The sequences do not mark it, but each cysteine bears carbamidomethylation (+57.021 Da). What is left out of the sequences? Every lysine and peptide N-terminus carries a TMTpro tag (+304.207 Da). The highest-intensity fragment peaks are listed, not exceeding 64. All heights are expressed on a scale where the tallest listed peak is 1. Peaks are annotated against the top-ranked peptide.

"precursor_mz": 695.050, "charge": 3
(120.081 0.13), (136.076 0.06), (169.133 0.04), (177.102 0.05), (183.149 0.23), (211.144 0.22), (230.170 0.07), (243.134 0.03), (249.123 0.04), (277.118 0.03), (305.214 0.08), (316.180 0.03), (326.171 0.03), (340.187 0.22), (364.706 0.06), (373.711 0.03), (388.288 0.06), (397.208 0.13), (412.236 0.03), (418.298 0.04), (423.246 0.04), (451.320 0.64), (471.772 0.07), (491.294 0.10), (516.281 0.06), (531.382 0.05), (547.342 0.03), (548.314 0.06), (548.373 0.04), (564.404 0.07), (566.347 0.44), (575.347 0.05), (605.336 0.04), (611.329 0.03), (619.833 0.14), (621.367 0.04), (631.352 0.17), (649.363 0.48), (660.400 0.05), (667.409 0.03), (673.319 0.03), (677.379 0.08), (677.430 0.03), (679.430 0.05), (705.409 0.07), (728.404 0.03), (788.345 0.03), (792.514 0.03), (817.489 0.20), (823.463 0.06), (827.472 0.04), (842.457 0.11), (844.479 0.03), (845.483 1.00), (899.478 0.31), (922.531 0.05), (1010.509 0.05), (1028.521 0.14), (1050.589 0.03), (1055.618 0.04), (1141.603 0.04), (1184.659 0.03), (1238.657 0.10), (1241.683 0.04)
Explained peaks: 451.320: y1 +K, 566.347: y2 +D, 842.457: y4 +FE, 899.478: y5 +G, 1028.521: y6 +E, 1141.603: y7 +L, 1238.657: y8 +P, 619.833: y8 2+, 491.294: b1 +W, 548.314: b2 +G, 649.363: b3 +T, 845.483: b5 +PV, 1055.618: b7 +PL, 1184.659: b8 +E, 1241.683: b9 +G, 677.379: y3-H2O, 1010.509: y6-H2O, 631.352: b3-H2O, 728.404: b4-H2O, 827.472: b5-H2O, 621.367: a3, 817.489: a5, 183.149: PL-CO internal, 211.144: PL internal, 243.134: LE internal, 249.123: FE-CO internal, 277.118: FE internal, 340.187: PLE internal, 397.208: PLEG internal, 673.319: PLEGFE internal, 120.081: F immonium, 305.214: tag ion
Likeliest peptide: WGTPVPLEGFEDK, 99%
Molecular formula: C85[13C]14H149N17[15N]4O27
Backbone bonds with an ion: 10 of 12
Source protein: Methionine--tRNA ligase, cytoplasmic (MARS1, P56192)
Precursor neutral mass: 2082.128 Da
Residues the ladder does not order: P4-V5, F10-E11
Probable co-eluting peptide: QLNYVQLEIDIK [z=3] - 564.404: y2, 660.400: b3, 679.430: y3, 792.514: y4, 823.463: b4, 922.531: b5, 1050.589: b6

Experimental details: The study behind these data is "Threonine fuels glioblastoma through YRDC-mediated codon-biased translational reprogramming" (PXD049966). The sample was taken from Homo sapiens. Experimental condition: strain: GSC456; material: glioblastoma stem cells; health: glioblastoma; fraction: 04. The protease used was trypsin. Instrument = Orbitrap Fusion Lumos; fragmentation = HCD.